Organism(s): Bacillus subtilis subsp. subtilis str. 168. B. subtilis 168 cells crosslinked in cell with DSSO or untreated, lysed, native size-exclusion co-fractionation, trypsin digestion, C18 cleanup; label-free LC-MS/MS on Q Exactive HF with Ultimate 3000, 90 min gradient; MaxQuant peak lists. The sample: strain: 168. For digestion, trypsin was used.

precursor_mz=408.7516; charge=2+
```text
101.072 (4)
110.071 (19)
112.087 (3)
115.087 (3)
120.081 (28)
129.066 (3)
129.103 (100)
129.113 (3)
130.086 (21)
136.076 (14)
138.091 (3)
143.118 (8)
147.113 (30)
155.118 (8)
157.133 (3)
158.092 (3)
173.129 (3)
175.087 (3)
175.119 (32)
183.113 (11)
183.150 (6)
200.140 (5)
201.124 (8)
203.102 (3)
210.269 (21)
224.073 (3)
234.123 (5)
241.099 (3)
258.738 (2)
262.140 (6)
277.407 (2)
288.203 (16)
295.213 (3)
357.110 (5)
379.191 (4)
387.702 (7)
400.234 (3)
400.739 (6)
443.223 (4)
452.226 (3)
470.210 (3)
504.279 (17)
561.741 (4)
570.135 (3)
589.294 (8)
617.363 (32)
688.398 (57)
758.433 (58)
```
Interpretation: KAISEIR
Estimated confidence: confident
Other contenders: -
Mods: none
Elemental formula: C35H65N11O11
Mass error: +2.6 ppm
Explained intensity: 31%
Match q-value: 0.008
Observed mass: 815.489 Da
Stretches of unproven order: S4-E5
Fragment assignments: 175.119: y1 | 288.203: y2 | 504.279: y4 | 617.363: y5 | 688.398: y6 | 200.140: b2 | 158.092: y1-NH3 | 183.113: b2-NH3 | 295.213: b3-H2O | 400.234: prec-NH3(2+) | 112.087: Imm-R-NH3 | 129.113: Imm-R